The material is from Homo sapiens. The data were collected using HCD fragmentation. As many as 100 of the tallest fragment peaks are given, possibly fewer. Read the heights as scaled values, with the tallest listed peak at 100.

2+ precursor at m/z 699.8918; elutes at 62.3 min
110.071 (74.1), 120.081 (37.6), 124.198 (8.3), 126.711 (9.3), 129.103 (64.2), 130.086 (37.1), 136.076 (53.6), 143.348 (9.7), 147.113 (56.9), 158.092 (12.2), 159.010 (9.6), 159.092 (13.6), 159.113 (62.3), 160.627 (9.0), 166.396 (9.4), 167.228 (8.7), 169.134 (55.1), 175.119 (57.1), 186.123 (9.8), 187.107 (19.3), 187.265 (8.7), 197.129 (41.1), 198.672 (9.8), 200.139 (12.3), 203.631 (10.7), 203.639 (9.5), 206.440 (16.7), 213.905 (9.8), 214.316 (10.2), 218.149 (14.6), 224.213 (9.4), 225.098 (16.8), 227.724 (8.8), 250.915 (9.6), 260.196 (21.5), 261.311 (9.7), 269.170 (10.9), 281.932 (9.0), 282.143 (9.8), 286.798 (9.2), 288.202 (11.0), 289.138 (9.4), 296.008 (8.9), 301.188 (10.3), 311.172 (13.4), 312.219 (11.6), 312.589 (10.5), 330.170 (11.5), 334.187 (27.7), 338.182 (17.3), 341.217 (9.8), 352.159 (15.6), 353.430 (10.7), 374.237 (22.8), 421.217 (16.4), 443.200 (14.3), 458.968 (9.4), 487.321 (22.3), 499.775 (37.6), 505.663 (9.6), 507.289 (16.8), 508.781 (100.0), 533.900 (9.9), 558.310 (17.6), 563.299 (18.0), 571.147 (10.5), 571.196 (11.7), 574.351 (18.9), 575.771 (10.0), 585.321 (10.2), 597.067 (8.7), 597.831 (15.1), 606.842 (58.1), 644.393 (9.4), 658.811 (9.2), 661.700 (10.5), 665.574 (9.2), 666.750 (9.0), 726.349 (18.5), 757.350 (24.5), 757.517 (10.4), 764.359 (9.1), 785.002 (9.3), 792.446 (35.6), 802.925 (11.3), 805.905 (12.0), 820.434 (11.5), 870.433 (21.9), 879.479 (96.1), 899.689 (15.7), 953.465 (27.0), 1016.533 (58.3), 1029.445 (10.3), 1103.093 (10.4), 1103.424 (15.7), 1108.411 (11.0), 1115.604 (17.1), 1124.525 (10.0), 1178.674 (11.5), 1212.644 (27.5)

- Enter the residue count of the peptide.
  Residue count: 13.

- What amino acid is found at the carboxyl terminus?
  K (lysine).

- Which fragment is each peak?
  y1 +K 147.113
y2 +I 260.196
y3 +N 374.237
y4 +L 487.321
y5 +S 574.351
y7 +FA 792.446
y8 +S 879.479
y9 +H 1016.533
y9^2+ 508.781
y10 +V 1115.604
y10^2+ 558.310
y11 +P 1212.644
y11^2+ 606.842
b2 +SV 187.107
y1-H2O 129.103
y1-NH3 130.086
y9-H2O^2+ 499.775
y11-H2O^2+ 597.831
a2 159.113
internal-VP-CO 169.134
internal-VP 197.129
internal-HS 225.098
internal-PVH 334.187
internal-LNI 341.217
internal-PVHS 421.217
internal-HSFA 443.200
imm. H 110.071
imm. F 120.081

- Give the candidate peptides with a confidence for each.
  SVPVHSFASLNIK
How sure: near certain